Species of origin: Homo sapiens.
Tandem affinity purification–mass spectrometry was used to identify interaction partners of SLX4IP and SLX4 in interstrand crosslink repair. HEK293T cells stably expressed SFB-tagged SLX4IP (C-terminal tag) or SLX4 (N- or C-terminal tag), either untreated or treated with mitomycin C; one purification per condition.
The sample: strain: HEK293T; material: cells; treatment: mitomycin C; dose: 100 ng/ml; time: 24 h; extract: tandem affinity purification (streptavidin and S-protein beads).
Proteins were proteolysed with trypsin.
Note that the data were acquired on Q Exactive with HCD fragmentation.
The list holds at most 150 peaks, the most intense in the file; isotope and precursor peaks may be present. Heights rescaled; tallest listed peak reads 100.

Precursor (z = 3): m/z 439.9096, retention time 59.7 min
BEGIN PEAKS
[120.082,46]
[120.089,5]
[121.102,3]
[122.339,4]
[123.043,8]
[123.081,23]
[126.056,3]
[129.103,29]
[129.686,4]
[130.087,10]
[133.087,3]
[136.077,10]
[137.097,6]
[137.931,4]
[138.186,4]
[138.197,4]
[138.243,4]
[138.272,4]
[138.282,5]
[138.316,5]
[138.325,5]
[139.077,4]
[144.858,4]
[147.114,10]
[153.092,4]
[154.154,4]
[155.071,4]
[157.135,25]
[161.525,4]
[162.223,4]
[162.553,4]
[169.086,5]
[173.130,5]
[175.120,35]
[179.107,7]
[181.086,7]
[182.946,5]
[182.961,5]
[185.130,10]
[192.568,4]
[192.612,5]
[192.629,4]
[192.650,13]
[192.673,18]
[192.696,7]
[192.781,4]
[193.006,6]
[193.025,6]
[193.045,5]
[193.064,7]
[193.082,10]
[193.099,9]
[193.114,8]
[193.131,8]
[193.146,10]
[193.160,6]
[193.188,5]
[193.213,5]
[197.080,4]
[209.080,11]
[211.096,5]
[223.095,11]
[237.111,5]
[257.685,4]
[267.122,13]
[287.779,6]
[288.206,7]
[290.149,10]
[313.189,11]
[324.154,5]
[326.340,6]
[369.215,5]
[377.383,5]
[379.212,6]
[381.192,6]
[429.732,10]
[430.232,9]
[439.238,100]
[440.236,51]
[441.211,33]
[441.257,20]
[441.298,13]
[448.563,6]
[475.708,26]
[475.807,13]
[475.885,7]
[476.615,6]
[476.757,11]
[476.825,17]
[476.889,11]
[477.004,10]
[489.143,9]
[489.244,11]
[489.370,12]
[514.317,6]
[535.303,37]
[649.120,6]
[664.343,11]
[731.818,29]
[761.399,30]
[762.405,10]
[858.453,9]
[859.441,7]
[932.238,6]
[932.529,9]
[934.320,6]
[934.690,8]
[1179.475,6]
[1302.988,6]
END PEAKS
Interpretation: ALQFPPEGW[Trp->Kynurenin]LR
Certainty: fairly confident
Other contenders: -
Modified residues: oxidation to kynurenine on W9
Explained intensity: 22%
Backbone bonds with an ion: 8 of 10
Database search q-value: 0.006
From protein: Serine/threonine-protein phosphatase PGAM5, mitochondrial (PGAM5, Q96HS1)
Measured neutral mass: 1316.707 Da
What each peak is: imm F at 120.082; a2 at 157.135; y1 at 175.120; b2 at 185.130; y2 at 288.206; b3 at 313.189; y7^2 at 429.732; y7^2 13C at 430.232; y4 at 535.303; y5 at 664.343; y6 at 761.399; y6 13C at 762.405; y7 at 858.453